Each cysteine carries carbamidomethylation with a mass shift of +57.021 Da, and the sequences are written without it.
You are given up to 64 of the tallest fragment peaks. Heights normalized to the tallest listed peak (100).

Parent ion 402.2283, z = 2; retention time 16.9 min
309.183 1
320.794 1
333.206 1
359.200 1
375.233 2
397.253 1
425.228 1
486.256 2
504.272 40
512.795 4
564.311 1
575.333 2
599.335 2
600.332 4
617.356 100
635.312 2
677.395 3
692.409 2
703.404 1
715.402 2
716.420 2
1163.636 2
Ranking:
#1 SVIESLR | 0.95
Mods: none
Molecular formula: C34H62N10O12
Precursor error: -15.9 ppm
Share of listed intensity explained: 86%
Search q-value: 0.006
Observed mass: 802.442 Da
Residues whose order the peaks leave open: S5-R7
Peak identities: {"309.183": "y_5 2+", "375.233": "y_3", "486.256": "y_4-H2O", "504.272": "y_4", "599.335": "y_5-H2O", "600.332": "y_5-NH3", "617.356": "y_5", "716.420": "y_6"}

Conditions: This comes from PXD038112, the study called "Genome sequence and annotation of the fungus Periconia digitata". The specimen is from Periconia digitata. Sample details: strain: Y3 (CNCM I-4278); material: mycelium. Protein digestion was performed with trypsin. Spectra from timsTOF Pro.